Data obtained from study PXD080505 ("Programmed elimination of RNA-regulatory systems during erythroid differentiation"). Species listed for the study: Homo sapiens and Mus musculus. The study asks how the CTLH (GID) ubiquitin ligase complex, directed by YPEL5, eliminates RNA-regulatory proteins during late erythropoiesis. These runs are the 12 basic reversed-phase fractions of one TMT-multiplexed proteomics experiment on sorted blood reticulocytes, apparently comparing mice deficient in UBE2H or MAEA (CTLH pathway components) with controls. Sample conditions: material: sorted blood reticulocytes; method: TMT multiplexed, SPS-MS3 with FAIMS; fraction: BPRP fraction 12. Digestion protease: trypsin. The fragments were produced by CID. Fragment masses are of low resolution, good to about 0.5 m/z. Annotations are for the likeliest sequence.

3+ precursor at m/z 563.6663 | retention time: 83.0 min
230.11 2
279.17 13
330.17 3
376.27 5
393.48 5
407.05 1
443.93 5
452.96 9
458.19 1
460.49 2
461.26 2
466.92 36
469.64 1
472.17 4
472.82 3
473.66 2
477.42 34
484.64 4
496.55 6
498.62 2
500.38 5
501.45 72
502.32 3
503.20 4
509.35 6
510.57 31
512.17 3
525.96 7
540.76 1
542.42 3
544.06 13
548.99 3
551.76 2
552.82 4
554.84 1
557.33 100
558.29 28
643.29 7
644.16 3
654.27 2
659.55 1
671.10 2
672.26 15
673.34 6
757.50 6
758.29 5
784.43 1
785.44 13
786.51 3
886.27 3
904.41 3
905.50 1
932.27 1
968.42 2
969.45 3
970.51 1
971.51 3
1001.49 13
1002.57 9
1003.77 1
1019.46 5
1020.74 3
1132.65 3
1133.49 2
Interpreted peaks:
* 557.33 = y5
* 279.17 = y5^2+
* 904.41 = y8 +M[Oxidation]SL
* 452.96 = y8^2+
* 509.35 = y9^2+ +L
* 472.17 = b2 +[TMT6plex]-IE
* 785.44 = b5 +SIL
* 466.92 = b6^2+ +M[Oxidation]
* 1019.46 = b7 +S
* 510.57 = b7^2+
* 1132.65 = b8 +L
* 330.17 = y3-NH3
* 1001.49 = b7-H2O
* 501.45 = b7-H2O^2+
* 672.26 = b4 or b10^2+
* 558.29 = y5 iso1
* 786.51 = b5 iso1
* 905.50 = y8 iso1
* 1002.57 = b7-H2O iso1
* 1133.49 = b8 iso1
Proposed sequence: [TMT6plex]-IESILM[Oxidation]SLPLTAR (confidence 99%)
Elemental formula: C72[13C]4H134N17[15N]O22S; Precursor error: +1.5 ppm; Explained intensity: 67%; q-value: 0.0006; Neutral mass: 1687.977 Da; Residues the ladder does not order: I1-E2, S3-I4, P9-R13